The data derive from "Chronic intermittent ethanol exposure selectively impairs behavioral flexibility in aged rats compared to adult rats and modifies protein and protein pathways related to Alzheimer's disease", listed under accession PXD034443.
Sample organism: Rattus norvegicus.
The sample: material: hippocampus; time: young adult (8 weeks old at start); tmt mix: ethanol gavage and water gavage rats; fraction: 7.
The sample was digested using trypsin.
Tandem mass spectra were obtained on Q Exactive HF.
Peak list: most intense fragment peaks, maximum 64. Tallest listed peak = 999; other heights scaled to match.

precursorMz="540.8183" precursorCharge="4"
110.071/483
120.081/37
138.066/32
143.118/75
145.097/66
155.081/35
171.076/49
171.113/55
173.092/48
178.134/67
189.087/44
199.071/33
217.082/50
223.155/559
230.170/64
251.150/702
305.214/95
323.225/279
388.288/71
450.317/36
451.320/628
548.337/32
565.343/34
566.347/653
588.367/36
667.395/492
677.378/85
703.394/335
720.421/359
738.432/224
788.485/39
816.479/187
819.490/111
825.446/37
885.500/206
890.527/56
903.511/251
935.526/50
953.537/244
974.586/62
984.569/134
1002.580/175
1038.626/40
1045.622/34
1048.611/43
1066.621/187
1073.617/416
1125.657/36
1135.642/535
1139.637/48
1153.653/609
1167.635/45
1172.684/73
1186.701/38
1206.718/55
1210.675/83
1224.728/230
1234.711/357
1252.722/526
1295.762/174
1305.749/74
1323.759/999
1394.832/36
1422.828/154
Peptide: (tmtpro)-HLPSVDISVAVATDK(tmtpro)
Certainty: 0.99
Elemental formula: C84[13C]14H164N20[15N]4O29 | Share of listed intensity explained: 65% | Bond coverage: 9 of 14 | Neutral mass: 2159.244 Da | Order not fixed by the main ion series: H1-D6
Fragment ions:
Imm-H 110.07
internal VA-CO 143.12
internal AT-CO 145.10
internal AT-H2O 155.08
internal VA 171.11
internal AT 173.09
internal TD-CO 189.09
internal TD-H2O 199.07
internal TD 217.08
intact tag 305.21
y1 451.32
y2-H2O 548.34
y2 566.35
y3 667.40
y4-H2O 720.42
y4 738.43
y5-H2O 819.49
y6-H2O 890.53
b6-H2O 935.53
b6 953.54
a7 1038.63
b7-H2O 1048.61
b7 1066.62
a8 1125.66
b8-H2O 1135.64
b8 1153.65
a9 1224.73
b9-H2O 1234.71
b9 1252.72
a10 1295.76
b10-H2O 1305.75
b10 1323.76
a11 1394.83
b11 1422.83